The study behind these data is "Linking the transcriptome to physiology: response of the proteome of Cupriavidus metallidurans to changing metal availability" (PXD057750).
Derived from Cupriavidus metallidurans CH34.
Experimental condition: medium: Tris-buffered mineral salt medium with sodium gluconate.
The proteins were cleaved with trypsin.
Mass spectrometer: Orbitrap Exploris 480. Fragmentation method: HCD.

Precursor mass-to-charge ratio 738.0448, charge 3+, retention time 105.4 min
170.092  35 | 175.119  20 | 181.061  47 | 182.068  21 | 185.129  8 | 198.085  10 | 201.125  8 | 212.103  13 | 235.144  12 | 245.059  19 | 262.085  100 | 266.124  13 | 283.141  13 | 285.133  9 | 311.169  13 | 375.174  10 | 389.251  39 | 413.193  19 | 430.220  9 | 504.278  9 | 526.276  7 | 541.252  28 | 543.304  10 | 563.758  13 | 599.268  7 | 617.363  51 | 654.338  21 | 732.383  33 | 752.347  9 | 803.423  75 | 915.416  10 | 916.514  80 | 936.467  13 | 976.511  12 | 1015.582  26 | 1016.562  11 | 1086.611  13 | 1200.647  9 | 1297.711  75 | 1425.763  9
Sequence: NM(ox)IGAFHQPNAVIADIDTLR [99%]
Modifications: oxidation on M2
Chemical formula: C96H154N28O30S
Precursor error: +0.9 ppm
Intensity explained: 74%
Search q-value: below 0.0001
Neutral mass: 2211.113 Da
Residues the ladder does not order: N1-M2, G4-H7, T18-L19
Annotated peaks: y1 at 175.119, y3 at 389.251, y4 at 504.278, y5 at 617.363, y6 at 732.383, y7 at 803.423, y8 at 916.514, y9 at 1015.582, y10 at 1086.611, y11 at 1200.647, y12 at 1297.711, y13 at 1425.763, b2 at 262.085, b3 at 375.174, b8 at 915.416, b10^2+ at 563.758, b11^2+ at 599.268, b2-CH4SO at 198.085, b2-NH3 at 245.059, b3-CH4SO at 311.169, internal IA at 185.129, internal PN at 212.103, internal HQ at 266.124, internal PNA at 283.141, internal FH at 285.133, internal FHQ at 413.193